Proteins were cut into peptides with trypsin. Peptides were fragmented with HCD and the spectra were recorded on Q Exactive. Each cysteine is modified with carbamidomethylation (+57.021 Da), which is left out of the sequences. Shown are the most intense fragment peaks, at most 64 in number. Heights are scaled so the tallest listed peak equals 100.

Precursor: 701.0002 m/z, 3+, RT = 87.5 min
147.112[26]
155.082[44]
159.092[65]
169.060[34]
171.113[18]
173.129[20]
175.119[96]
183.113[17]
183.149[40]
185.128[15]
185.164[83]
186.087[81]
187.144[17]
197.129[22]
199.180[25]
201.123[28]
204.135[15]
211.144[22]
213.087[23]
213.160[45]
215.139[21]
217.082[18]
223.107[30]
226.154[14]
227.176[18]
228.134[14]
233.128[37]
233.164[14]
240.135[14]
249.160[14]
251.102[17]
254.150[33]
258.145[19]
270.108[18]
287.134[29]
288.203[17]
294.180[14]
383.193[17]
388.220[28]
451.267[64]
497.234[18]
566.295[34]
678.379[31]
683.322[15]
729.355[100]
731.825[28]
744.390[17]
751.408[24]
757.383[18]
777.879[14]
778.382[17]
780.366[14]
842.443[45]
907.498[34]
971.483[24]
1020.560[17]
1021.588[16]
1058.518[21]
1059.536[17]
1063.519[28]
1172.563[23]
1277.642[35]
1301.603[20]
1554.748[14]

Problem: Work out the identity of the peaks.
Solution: b2-NH3 = 169.06, y1 = 175.12, b2 = 186.09, internal PGV = 254.15, b3-NH3 = 270.11, b3 = 287.13, y2 = 288.20, internal PGVE = 383.19, y3 = 451.27, internal PGVEN = 497.23, y4 = 566.30, b7-H2O = 683.32, y5 = 729.36, y13++ = 777.88, y13++ iso1 = 778.38, y6 = 842.44, y7 = 971.48, y8 = 1058.52, y9 = 1172.56, y10 = 1301.60, y13 = 1554.75

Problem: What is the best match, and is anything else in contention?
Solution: GQTPYPGVENSEIYDYLR
How sure: confident

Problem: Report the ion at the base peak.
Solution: What appears at m/z 729.355 is y5, namely the last 5 residues (YDYLR), charge 1+.